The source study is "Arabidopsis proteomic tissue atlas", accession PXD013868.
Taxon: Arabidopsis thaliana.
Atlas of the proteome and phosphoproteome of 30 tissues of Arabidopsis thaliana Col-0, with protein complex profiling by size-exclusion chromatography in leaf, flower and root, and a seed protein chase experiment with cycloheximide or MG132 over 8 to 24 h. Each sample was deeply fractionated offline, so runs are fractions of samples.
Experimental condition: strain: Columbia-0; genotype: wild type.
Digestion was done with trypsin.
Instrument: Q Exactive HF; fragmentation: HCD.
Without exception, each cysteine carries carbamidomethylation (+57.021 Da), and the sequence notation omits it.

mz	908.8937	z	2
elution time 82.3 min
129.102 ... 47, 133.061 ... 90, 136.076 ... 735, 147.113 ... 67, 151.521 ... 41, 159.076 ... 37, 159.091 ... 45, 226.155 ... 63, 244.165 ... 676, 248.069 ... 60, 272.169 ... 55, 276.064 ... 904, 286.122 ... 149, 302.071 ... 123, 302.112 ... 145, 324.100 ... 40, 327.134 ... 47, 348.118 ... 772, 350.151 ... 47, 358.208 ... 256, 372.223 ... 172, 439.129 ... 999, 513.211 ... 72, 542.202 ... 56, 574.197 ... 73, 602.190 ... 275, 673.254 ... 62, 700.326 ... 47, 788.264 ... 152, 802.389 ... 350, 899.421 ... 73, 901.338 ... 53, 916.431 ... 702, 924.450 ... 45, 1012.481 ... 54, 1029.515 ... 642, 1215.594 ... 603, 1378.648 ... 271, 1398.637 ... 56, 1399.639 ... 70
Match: DCYYWLNGNCLNPK
Reliability: high, 99%
Modified residues: only the fixed ones | Elemental formula: C80H113N21O24S2 | Precursor mass error: +1.1 ppm | Explained intensity: 78% | Bonds covered: 9 of 13 | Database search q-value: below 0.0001 | Observed mass: 1815.773 Da | Residues whose order the peaks leave open: D1-C2, G8-L11
What each peak is:
129.102 y1-18
136.076 imm(Y)
147.113 y1
159.091 imm(W)
226.155 y2-18
244.165 y2
248.069 a2
276.064 b2
324.100 int CY
327.134 int YY
350.151 int YW
358.208 y3
439.129 b3
513.211 int YYW
574.197 a4
602.190 b4
788.264 b5
802.389 y7
916.431 y8
1012.481 y9-17
1029.515 y9
1215.594 y10
1378.648 y11